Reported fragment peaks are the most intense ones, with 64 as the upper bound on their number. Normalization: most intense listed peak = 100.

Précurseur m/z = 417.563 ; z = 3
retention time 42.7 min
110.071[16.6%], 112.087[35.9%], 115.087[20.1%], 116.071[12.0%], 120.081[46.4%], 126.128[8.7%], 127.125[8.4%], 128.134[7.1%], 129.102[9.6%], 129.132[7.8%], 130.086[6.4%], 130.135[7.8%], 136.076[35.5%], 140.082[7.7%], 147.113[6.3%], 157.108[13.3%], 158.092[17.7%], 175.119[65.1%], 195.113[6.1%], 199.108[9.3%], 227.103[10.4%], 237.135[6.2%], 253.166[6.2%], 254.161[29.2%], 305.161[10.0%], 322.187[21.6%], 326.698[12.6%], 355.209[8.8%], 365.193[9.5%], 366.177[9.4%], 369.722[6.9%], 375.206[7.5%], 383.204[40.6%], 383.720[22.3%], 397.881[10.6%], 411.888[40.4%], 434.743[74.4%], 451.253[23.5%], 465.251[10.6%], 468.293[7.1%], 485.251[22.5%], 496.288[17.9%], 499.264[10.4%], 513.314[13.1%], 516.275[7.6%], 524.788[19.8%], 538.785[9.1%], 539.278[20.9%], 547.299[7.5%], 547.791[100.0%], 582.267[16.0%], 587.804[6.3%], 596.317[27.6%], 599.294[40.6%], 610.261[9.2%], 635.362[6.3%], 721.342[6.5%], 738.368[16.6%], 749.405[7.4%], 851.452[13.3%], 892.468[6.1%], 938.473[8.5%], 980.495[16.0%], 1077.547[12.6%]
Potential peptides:
  RPELRNYFR (99%)
Molecular formula: C56H87N19O14; Theoretical neutral mass: 1249.6680 Da; Explained intensity: 76%; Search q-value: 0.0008
Explained peaks:
110.071[16.6%] = unknown, 112.087[35.9%] = R-NH3 immonium, 115.087[20.1%] = unknown, 116.071[12.0%] = unknown, 120.081[46.4%] = F immonium, 126.128[8.7%] = unknown, 127.125[8.4%] = unknown, 128.134[7.1%] = unknown, 129.102[9.6%] = unknown, 129.132[7.8%] = unknown, 130.086[6.4%] = unknown, 130.135[7.8%] = unknown, 136.076[35.5%] = Y immonium, 140.082[7.7%] = unknown, 147.113[6.3%] = unknown, 157.108[13.3%] = y1-H2O, 158.092[17.7%] = y1-NH3, 175.119[65.1%] = y1, 195.113[6.1%] = unknown, 199.108[9.3%] = internal PE-CO, 227.103[10.4%] = internal PE, 237.135[6.2%] = b2-NH3, 253.166[6.2%] = unknown, 254.161[29.2%] = b2, 305.161[10.0%] = y2-NH3, 322.187[21.6%] = y2, 326.698[12.6%] = b5²⁺, 355.209[8.8%] = a3, 365.193[9.5%] = b3-H2O, 366.177[9.4%] = b3-NH3, 369.722[6.9%] = unknown, 375.206[7.5%] = b6-NH3²⁺, 383.204[40.6%] = b3, 383.720[22.3%] = b6²⁺, 397.881[10.6%] = unknown, 411.888[40.4%] = p-NH3³⁺, 434.743[74.4%] = y6²⁺, 451.253[23.5%] = unknown, 465.251[10.6%] = b7²⁺, 468.293[7.1%] = a4, 485.251[22.5%] = y3, 496.288[17.9%] = b4, 499.264[10.4%] = y7²⁺, 513.314[13.1%] = unknown, 516.275[7.6%] = unknown, 524.788[19.8%] = unknown, 538.785[9.1%] = b8²⁺, 539.278[20.9%] = y8-NH3²⁺, 547.299[7.5%] = internal LRNY, 547.791[100.0%] = y8²⁺, 582.267[16.0%] = y4-NH3, 587.804[6.3%] = unknown, 596.317[27.6%] = unknown, 599.294[40.6%] = y4, 610.261[9.2%] = unknown, 635.362[6.3%] = b5-NH3, 721.342[6.5%] = unknown, 738.368[16.6%] = y5-NH3, 749.405[7.4%] = b6-NH3, 851.452[13.3%] = y6-NH3, 892.468[6.1%] = unknown, 938.473[8.5%] = unknown, 980.495[16.0%] = y7-NH3, 1077.547[12.6%] = y8-NH3

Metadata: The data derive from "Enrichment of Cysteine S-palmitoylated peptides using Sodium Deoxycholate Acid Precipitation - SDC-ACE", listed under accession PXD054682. Species listed for the study: Acyrthosiphon pisum and Mus musculus. Recorded for this sample: material: tissue membrane protein fraction (pooled TMT mix of six tissues); tmt channels: kidney, heart, brain, liver, brown adipose tissue, white adipose tissue (2 replicates each), tissue mixture; extract: SDC-ACE enriched de-palmitoylated peptides; method: TMTpro labelling, high pH RP fractionation, Orbitrap Exploris 480, HCD; fraction: high pH fraction 02. Digested with trypsin. Fragmented by HCD.